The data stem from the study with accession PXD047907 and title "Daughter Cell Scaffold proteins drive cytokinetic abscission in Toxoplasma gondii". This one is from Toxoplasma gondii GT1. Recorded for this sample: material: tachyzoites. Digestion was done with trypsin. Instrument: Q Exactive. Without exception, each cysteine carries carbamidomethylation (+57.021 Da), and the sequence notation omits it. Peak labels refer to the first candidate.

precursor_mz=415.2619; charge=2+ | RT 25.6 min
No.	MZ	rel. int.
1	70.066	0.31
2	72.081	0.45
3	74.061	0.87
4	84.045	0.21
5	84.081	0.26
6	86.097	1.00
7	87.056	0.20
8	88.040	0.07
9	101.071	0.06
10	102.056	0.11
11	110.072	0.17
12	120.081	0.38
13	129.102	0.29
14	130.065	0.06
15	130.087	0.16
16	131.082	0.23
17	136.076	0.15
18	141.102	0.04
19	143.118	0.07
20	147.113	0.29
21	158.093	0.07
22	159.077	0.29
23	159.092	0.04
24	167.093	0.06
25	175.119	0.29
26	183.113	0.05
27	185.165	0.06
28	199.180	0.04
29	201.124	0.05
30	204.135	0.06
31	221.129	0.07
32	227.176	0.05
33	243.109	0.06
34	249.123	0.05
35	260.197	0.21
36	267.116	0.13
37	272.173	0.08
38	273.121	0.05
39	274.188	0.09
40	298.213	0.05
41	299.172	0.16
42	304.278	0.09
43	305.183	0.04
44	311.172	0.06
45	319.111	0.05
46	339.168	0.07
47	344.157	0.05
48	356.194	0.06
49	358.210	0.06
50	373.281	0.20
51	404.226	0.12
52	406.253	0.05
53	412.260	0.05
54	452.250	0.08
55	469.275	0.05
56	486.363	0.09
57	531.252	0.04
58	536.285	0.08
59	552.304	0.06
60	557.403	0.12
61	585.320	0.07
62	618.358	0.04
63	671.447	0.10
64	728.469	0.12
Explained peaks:
a1	74.061
K-NH3 immonium	84.081
L/I immonium	86.097
N immonium	87.056
y1-H2O	129.102
y1-NH3	130.087
a2	131.082
y1	147.113
b2	159.077
int LL-CO	199.180
int LL	227.176
int GNA	243.109
y2	260.197
b3	273.121
int ALL	298.213
int NAL	299.172
b4	344.157
int GNAL	356.194
y3	373.281
p-H2O²⁺	406.253
y4	486.363
y5	557.403
y6	671.447
y7	728.469
Top candidate: TGNALLLK, very high, 99%
Modified residues: none | Formula: C37H68N10O11 | Precursor mass error: +2.8 ppm | Explained intensity: 54% | Bonds covered: 7 of 7 | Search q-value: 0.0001 | From protein: glutamate-5-semialdehyde dehydrogenase (TGGT1_270550, A0A125YZ40) | Protein's organism: Toxoplasma gondii | Precursor neutral mass: 828.509 Da